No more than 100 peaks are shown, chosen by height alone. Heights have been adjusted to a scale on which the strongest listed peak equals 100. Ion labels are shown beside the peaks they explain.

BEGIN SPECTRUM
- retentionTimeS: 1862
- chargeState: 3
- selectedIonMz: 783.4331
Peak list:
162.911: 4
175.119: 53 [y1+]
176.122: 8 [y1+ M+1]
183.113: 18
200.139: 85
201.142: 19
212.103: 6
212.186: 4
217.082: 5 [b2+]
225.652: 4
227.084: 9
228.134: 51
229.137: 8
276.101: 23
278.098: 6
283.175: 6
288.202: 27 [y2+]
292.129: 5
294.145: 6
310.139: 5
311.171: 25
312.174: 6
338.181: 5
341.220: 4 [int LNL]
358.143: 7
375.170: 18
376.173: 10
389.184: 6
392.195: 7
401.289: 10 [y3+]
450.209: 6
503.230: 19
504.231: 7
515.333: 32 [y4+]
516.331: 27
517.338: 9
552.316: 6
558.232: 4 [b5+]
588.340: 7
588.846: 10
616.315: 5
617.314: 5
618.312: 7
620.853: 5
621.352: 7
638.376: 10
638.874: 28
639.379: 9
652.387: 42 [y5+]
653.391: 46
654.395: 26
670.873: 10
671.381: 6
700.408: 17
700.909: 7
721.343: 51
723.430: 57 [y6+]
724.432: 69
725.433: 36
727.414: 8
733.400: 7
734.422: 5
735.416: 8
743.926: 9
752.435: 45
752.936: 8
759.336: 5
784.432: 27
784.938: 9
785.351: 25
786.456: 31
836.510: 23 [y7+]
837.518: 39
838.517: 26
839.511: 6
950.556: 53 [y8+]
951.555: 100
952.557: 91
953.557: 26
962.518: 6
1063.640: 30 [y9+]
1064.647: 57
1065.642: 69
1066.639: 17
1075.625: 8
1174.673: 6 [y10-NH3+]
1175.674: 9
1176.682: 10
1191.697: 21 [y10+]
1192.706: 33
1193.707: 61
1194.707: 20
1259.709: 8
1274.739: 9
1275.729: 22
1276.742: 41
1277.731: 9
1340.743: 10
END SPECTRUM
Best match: DTFHGLKNLMQLNLAHNILR (90%)
Elemental formula: C104H170N32O28S
Error: +8.2 ppm
Matched intensity: 19%
Cleavages seen: 12 of 19
Protein match: Prolargin (PRELP, P51888)
Protein positions: 215-234
Species: Homo sapiens
Precursor neutral mass: 2347.277 Da
Stretches of unproven order: D1-T2, F3-G5, L6-M10

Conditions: The sample under study is from Homo sapiens. Sample conditions: material: lung tissue; clinical group: adjacent non-tumor lung; method: label-free LC-MS/MS, Q Exactive, basic reversed-phase fractionation; fraction: bRPLC fraction 07. The technique used to fragment the peptides was HCD.